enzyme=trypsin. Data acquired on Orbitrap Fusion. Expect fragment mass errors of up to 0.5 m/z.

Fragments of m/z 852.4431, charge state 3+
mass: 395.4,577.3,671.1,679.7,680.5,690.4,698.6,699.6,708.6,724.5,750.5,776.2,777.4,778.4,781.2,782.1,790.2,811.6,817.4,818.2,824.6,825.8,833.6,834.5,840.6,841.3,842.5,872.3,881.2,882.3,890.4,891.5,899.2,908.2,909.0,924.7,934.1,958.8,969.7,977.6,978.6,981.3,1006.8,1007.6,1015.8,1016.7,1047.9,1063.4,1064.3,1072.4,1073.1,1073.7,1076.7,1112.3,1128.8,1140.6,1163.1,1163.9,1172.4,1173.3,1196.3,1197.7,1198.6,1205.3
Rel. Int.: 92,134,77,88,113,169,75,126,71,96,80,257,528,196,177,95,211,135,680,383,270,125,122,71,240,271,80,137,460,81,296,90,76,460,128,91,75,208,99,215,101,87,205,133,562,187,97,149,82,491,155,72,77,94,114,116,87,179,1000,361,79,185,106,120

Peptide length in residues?
It contains 23 residues.

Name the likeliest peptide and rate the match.
VLSILNTPAHNPTGYSISLDEWK
Estimated confidence: secure, 99%

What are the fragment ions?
[(577.3, "y4+"), (690.4, "y5+"), (777.4, "y6+"), (977.6, "y8+"), (1140.6, "y9+"), (1197.7, "y10+"), (698.6, "y12++"), (908.2, "y16++"), (958.8, "y17++"), (1015.8, "y18++"), (1072.4, "y19++"), (1128.8, "y20++"), (1172.4, "y21++"), (708.6, "b14++"), (790.2, "b15++"), (833.6, "b16++"), (1047.9, "b20++"), (1112.3, "b21++"), (1205.3, "b22++"), (899.2, "y16-H2O++"), (395.4, "b4-H2O+"), (724.5, "b7-NH3+"), (671.1, "b13-H2O++"), (699.6, "b14-H2O++"), (881.2, "b17-H2O++"), (924.7, "b18-H2O++"), (1196.3, "b22-H2O++"), (890.4, "y7+ or b17++"), (778.4, "y6+ isotope"), (978.6, "y8+ isotope"), (1198.6, "y10+ isotope")]

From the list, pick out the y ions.
y4, y5, y6, y8, y9, y10, y12, y16, y17, y18, y19, y20 and y21.

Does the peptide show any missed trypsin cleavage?
The peptide contains none.

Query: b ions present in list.
b14, b15, b16, b20, b21 and b22.